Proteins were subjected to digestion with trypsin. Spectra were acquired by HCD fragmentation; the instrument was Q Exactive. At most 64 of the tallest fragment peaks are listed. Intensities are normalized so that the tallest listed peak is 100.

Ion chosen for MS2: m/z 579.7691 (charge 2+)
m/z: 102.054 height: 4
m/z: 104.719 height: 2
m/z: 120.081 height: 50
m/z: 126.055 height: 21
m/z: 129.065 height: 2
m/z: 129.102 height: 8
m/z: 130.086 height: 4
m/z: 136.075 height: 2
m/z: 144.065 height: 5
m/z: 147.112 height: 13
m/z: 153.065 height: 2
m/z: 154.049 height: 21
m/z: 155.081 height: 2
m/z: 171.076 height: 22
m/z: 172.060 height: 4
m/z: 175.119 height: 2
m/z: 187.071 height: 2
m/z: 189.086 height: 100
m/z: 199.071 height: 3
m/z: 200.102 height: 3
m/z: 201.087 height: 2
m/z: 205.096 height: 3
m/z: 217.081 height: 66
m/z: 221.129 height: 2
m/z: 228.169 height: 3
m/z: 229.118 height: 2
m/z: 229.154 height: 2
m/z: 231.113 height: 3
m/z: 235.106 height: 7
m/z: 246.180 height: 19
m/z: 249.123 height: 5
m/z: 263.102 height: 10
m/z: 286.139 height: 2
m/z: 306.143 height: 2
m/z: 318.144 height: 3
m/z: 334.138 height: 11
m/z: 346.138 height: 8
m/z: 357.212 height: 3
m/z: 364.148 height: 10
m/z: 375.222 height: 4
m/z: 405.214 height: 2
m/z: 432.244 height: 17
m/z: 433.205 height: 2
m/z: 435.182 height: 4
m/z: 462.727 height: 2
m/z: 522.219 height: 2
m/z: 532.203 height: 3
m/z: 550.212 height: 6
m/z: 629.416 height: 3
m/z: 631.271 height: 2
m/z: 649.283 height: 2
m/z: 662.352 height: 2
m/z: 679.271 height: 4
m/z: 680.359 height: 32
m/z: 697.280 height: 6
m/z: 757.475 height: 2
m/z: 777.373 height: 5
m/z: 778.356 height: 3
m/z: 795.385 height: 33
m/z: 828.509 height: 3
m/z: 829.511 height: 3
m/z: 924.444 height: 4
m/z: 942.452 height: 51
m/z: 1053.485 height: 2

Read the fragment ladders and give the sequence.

Precursor at m/z 579.7691 and 2+, hence neutral mass 1157.524 Da.

Beginning at water plus a proton (19.018), read the y ions from the C-terminus:
y1 147.112: +128.094 = K
y2 246.180: +99.068 = V
y3 375.222: +129.042 = E
y4 432.244: +57.022 = G
y6 680.359: +248.115 = a gap that fits F + T (order open)
y7 795.385: +115.026 = D
y8 942.452: +147.067 = F
What remains between the final y ion and the whole peptide (MH+)? 216.08 = a gap that fits D + T, or E + S (order open)

Beginning at a proton (1.007), read the b ions from the N-terminus:
b2 217.081: +216.074 = a gap that fits D + T, or E + S (order open)
b3 364.148: +147.067 = F

Reading, N- to C-terminus: [gap 216.074]FD[gap 248.115]GEVK (unresolved stretches are given as masses).

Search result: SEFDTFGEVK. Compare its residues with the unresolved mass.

Gap 216.074 -> SE (216.075)
Gap 248.115 -> TF (248.116)
Calculated mass 1157.524 Da; observed 1157.524 Da.

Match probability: 99%
Peak labels:
102.054: imm(E)
120.081: imm(F)
129.102: y1-H2O
130.086: y1-NH3
147.112: y1
187.071: int GE
189.086: a2
199.071: b2-H2O
205.096: int FG
217.081: b2
221.129: int TF-CO
228.169: y2-H2O
229.118: int EV
229.154: y2-NH3
231.113: int TF-H2O
235.106: int FD-CO
246.180: y2
249.123: int TF
263.102: int FD
286.139: int GEV
306.143: int TFG
334.138: int FGE
346.138: b3-H2O
357.212: y3-H2O
364.148: b3
375.222: y3
432.244: y4
433.205: int FGEV
462.727: y8-H2O++
662.352: y6-H2O
680.359: y6
777.373: y7-H2O
778.356: y7-NH3
795.385: y7
924.444: y8-H2O
942.452: y8
1053.485: y9-H2O